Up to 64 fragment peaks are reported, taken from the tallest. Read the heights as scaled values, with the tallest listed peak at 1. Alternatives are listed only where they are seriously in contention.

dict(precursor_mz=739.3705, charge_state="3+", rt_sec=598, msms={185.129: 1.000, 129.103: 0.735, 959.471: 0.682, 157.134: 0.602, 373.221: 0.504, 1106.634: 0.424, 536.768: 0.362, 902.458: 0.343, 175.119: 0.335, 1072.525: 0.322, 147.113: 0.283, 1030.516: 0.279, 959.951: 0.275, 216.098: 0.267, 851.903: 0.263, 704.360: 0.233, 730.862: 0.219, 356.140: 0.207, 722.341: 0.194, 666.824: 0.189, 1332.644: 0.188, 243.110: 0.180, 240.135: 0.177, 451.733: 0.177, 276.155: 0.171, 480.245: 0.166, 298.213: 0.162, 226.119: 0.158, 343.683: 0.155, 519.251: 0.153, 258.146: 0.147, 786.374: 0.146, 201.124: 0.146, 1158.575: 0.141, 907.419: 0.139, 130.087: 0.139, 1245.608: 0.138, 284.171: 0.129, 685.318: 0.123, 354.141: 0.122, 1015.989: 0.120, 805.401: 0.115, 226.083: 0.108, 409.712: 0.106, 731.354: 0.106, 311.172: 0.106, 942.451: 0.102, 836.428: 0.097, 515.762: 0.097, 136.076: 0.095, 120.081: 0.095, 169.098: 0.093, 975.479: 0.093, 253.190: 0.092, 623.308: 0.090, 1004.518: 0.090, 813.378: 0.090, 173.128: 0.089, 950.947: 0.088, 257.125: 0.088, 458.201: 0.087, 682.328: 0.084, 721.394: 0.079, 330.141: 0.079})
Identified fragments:
y1: 147.11
y2: 276.16
y6: 704.36
y7: 805.40
y8: 902.46
y8^2+: 451.73
y9: 959.47
y9^2+: 480.25
y10: 1030.52
y10^2+: 515.76
y12: 1158.58
y13: 1245.61
y13^2+: 623.31
y14: 1332.64
y14^2+: 666.82
y15^2+: 730.86
y17^2+: 851.90
y20^2+: 1015.99
b2: 185.13
b3: 298.21
y1-H2O: 129.10
y1-NH3: 130.09
y2-H2O: 258.15
y9-NH3: 942.45
y15-NH3^2+: 722.34
y16-NH3^2+: 786.37
y18-NH3^2+: 907.42
y19-NH3^2+: 950.95
a2: 157.13
int(LS-CO): 173.13
int(LS): 201.12
int(SQ): 216.10
int(AGP): 226.12
int(QN): 243.11
int(QQ): 257.13
int(SQN): 330.14
int(SQNQ): 458.20
Interpretation: LALSQNQQSSGAAGPTGKNEEK as its M+1 isotope [90%]
Modifications: none
Chemical formula: C90H151N29O36
Explained intensity: 65%
Residues the ladder does not order: L1-A2, S4-Q5, N6-Q7, G11-A12, G17-E20

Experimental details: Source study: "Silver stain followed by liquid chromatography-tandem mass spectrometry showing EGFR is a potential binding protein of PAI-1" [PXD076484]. Sample: Homo sapiens. Sample details: strain: Panc-1; material: pancreatic ductal adenocarcinoma cells; treatment: pull-down with bait Flag-PAI-1; extract: anti-Flag immunoprecipitate. Protein digestion was performed with trypsin. How were the spectra acquired? On Q Exactive Plus, using HCD.